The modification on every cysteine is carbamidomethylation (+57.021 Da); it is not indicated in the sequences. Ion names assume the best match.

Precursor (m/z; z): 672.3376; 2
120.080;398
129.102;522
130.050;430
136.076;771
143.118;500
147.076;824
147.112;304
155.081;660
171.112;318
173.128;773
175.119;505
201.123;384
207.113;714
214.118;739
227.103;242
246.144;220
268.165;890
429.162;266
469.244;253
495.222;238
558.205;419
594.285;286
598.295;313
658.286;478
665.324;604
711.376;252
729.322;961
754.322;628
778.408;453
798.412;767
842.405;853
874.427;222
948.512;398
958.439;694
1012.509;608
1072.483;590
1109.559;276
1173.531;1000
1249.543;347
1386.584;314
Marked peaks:
mz,ion
147.112,y1
495.222,y4
658.286,y5
729.322,y6
842.405,y7
1012.509,y9
1109.559,y10
129.102,y1-H2O
594.285,y5-CH4SO
665.324,y6-CH4SO
778.408,y7-CH4SO
469.244,y8-H2O 2+
948.512,y9-CH4SO
207.113,a2
268.165,internal-PGL
120.080,imm(F)
136.076,imm(Y)
Match: SFPGLLAYNM[Oxidation]SK (very high)
PTMs: oxidation on M10 | Formula: C61H94N14O18S | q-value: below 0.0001 | Source protein: Ketoreductase domain-containing protein (g.18729, A0A1B6GU46) | Location: 146-157 | Observed mass: 1342.661 Da
Further peaks fit a co-eluting peptide: AVTNCSLEFFR, 2+, precursor 672.32. Ions: b2 171.112, y1 175.119, y4 598.295, y5 711.376, y6 798.412, y7 958.439, y8 1072.483, y9 1173.531

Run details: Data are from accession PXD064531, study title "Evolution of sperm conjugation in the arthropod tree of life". Experimental condition: organism: Cuerna striata; material: spermatostyles (pooled from several males); extract: SDS-PAGE gel slice, in-gel tryptic digest; fraction: gel slice 4. Proteins were cut into peptides with trypsin. Instrument of acquisition: Orbitrap Fusion Lumos.